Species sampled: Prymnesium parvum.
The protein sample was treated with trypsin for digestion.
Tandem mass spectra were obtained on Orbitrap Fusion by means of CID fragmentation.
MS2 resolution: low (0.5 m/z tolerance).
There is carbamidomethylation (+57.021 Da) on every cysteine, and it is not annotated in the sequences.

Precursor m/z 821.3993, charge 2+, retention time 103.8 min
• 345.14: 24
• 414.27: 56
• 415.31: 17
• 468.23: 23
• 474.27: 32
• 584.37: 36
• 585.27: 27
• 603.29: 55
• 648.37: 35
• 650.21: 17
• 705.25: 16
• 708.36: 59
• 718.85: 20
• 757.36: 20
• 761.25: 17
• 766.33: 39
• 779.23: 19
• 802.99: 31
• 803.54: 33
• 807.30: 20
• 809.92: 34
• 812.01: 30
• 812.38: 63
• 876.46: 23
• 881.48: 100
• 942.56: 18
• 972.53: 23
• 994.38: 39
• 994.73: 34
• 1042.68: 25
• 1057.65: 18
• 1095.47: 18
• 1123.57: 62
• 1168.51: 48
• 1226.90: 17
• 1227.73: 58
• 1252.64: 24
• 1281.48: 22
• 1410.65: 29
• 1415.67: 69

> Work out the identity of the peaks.
y4 = 474.27; y5 = 603.29; y6 = 766.33; y7 = 881.48; y8 = 994.38; y9 = 1123.57; y10 = 1252.64; y11 = 1415.67; y11 2+ = 708.36; b5 = 648.37; b7 = 876.46; b9 = 1168.51; b11 = 1410.65; precursor-H2O 2+ = 812.38

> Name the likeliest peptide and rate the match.
#1 LLYEEIDYELEGR (confidence 0.99)

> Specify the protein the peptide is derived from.
ABC1 atypical kinase-like domain-containing protein (AB1Y20_015845, A0AB34JZP6), residues 353 to 365.

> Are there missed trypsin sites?
Missed sites: 0.

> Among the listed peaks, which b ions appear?
b5, b7, b9 and b11.